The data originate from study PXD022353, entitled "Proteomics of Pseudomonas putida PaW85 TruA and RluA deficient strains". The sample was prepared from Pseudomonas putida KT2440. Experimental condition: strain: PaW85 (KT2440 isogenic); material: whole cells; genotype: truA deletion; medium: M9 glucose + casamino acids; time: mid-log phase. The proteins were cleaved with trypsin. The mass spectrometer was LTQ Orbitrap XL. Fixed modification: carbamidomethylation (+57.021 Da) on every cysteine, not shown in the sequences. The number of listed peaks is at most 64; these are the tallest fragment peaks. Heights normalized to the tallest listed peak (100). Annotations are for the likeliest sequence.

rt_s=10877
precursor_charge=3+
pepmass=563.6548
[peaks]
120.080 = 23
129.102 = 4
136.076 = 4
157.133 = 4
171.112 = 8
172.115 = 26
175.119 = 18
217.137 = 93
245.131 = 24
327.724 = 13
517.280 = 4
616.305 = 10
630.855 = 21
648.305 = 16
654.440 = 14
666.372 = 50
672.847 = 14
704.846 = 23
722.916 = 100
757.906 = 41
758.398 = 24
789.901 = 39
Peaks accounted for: 175.119 = y1 +R, 654.440 = y5, 327.724 = y5(2+), 630.855 = y10(2+), 666.372 = y11(2+) +A, 722.916 = y12(2+) +I, 245.131 = b2 +MI, 217.137 = a2, 136.076 = imm Y
Best hit: MIIASQYLDLPLRR (90%)
Molecular formula: C76H129N21O20S
Monoisotopic mass: 1687.9443 Da
Precursor mass error: -1.1 ppm
Bond coverage: 5 of 13
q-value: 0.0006
Precursor neutral mass: 1687.943 Da